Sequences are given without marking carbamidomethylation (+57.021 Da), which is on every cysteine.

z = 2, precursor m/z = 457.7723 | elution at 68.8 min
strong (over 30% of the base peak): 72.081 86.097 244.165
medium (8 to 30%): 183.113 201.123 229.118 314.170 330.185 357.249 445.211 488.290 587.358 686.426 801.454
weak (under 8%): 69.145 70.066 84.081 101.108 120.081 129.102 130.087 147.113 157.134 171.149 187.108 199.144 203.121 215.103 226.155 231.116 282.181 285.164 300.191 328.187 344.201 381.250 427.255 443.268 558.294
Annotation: {"86.097": "imm(L/I)", "244.165": "y2", "72.081": "imm(V)", "229.118": "b2", "201.123": "a2", "686.426": "y6", "801.454": "y7", "587.358": "y5", "488.290": "y4", "445.211": "internal DVVM", "314.170": "internal DVV", "330.185": "internal VVM", "357.249": "y3", "147.113": "y1", "328.187": "b3", "226.155": "y2-H2O", "199.144": "internal VV", "171.149": "internal VV-CO", "70.066": "imm(P)", "129.102": "y1-H2O", "231.116": "internal VM", "558.294": "b5", "84.081": "imm(K-NH3)", "443.268": "internal VVML", "344.201": "internal VML", "215.103": "internal DV", "187.108": "internal DV-CO", "130.087": "y1-NH3", "427.255": "b4", "101.108": "imm(K)", "300.191": "a3", "203.121": "internal VM-CO"}
Matches:
  LDVVMLPK (0.99)
Mods: none | Monoisotopic mass: 913.5307 Da | Precursor error: -0.7 ppm | Intensity explained: 94% | Backbone bonds with an ion: 7 of 7 | Residues the ladder does not order: none

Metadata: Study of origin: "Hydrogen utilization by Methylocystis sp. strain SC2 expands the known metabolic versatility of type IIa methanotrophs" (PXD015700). The origin of the sample is Methylocystis hydrogenophila. The sample: strain: SC2; material: cells. Digestion of the proteins employed trypsin. MS used: Q Exactive.